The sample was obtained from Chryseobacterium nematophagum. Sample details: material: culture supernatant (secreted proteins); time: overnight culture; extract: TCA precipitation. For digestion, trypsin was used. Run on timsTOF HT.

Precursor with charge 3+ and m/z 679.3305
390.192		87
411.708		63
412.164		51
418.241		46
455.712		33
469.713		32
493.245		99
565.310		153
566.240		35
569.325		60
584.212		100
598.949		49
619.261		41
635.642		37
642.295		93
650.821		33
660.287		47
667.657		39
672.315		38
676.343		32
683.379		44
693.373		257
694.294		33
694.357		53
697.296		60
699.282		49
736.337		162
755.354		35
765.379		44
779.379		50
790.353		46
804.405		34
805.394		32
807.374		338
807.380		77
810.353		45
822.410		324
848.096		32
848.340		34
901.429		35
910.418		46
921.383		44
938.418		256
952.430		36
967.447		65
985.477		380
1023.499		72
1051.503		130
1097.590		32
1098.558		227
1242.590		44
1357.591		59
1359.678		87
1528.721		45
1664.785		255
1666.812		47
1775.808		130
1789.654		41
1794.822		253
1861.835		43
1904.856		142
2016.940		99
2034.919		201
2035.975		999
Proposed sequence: LQEHNNAMLYEQFKDR (almost certain)
PTMs: none
Chemical formula: C88H134N26O28S
Theoretical neutral mass: 2034.9582 Da
Error: +5.6 ppm
Share of listed intensity explained: 64%
Cleavages seen: 10 of 15
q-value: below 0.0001
Protein: Transcription termination/antitermination protein NusA (nusA, A0A3M7LHM1)
Location: 121-136
Organism: Chryseobacterium nematophagum
Fragment ions: y6²⁺ at 411.71; y3 at 418.24; b8²⁺ at 469.71; y7²⁺ at 493.25; y4 at 565.31; y14³⁺ at 598.95; y10²⁺ at 650.82; y5-NH3 at 676.34; y5 at 693.37; b6 at 736.34; a7 at 779.38; b7-NH3 at 790.35; y6-H2O at 804.41; b7 at 807.37; y6 at 822.41; a8 at 910.42; b8-NH3 at 921.38; b8 at 938.42; y7 at 985.48; a9 at 1023.50; b9 at 1051.50; y8 at 1098.56; y12 at 1528.72; y14 at 1794.82; y15-H2O at 1904.86; parent at 2035.98